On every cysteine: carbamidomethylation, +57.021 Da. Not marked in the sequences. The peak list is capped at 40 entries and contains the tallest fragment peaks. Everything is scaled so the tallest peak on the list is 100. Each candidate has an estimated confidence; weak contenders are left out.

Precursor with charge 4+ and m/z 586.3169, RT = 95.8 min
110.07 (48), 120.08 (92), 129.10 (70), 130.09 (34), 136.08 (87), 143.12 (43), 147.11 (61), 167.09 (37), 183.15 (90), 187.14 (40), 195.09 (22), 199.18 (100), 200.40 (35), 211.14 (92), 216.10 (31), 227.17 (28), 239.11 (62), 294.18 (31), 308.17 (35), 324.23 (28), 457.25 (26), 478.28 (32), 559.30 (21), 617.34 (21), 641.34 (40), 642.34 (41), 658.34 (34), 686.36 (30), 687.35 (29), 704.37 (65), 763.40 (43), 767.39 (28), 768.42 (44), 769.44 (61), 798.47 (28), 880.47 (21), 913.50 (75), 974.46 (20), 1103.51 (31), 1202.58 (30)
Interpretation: KFVAGNSLPLIVEFNHETAQK, 90%
Calculated monoisotopic mass: 2341.2430 Da | Precursor error: -1.9 ppm | Explained intensity: 36% | Cleavages seen: 8 of 20 | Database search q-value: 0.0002 | Source protein: Protein disulfide-isomerase (GEV33_011482, A0A8J6HC11) | Organism: Tenebrio molitor
Fragment ions: y1 = 147.11, y8 = 974.46, y9 = 1103.51, y10 = 1202.58, y11(2+) = 658.34, y13(2+) = 763.40, b6 = 617.34, b7 = 704.37, y1-18 = 129.10, y1-17 = 130.09, b7-18 = 686.36, b7-17 = 687.35, internal-LPL = 324.23, Imm-H = 110.07, Imm-F = 120.08

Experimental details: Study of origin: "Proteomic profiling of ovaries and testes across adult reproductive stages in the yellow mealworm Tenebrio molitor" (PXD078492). Taxonomy: Tenebrio molitor. Conditions of this sample: material: ovary; time: 1 days post-eclosion. The protease used was trypsin. Recorded with HCD fragmentation (instrument: Q Exactive HF).